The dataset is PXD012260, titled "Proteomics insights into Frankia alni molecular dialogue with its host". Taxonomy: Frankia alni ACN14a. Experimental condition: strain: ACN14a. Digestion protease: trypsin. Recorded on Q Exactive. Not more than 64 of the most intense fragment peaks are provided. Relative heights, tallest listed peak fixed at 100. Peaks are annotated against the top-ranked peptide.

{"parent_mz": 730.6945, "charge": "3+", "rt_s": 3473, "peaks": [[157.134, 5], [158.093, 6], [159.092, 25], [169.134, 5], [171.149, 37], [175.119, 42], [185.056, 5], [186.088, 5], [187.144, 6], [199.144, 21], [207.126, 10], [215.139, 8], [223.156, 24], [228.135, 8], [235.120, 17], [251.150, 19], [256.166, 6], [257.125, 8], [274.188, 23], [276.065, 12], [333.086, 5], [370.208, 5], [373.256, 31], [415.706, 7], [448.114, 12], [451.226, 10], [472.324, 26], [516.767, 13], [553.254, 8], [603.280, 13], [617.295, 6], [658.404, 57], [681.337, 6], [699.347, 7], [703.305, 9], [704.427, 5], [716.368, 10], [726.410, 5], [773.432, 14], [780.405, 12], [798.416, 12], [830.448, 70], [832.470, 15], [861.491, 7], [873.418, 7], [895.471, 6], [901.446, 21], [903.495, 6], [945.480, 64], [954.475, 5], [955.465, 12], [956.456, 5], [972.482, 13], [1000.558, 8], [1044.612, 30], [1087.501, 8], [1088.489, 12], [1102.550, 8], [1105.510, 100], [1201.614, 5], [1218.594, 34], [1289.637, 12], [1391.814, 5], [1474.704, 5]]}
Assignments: 175.119 = y1+; 274.188 = y2+; 373.256 = y3+; 472.324 = y4+; 658.404 = y5+; 773.432 = y6+; 830.448 = y7+; 945.480 = y8+; 1105.510 = y9+; 553.254 = y9++; 1218.594 = y10+; 1289.637 = y11+; 1474.704 = y13+; 199.144 = b2+; 256.166 = b3+; 603.280 = b6+; 716.368 = b7+; 901.446 = b9+; 972.482 = b10+; 158.093 = y1-NH3+; 1087.501 = y9-H2O+; 1088.489 = y9-NH3+; 954.475 = b10-H2O+; 955.465 = b10-NH3+; 171.149 = a2+; 186.088 = NA internal; 228.135 = IN internal; 257.125 = NAA internal; 276.065 = C[+57.0215]D internal; 333.086 = C[+57.0215]DG internal; 370.208 = INAA internal; 448.114 = C[+57.0215]DGD internal; 159.092 = immonium W
Best candidate: VVGESMINAAIC[+57.0215]DGDWVVVR, probability 99%
Calculated mass: 2189.0609 Da | Matched intensity: 71% | Bonds covered: 15 of 19 | Measured neutral mass: 2189.062 Da | Stretches of unproven order: E4-M6, N8-A9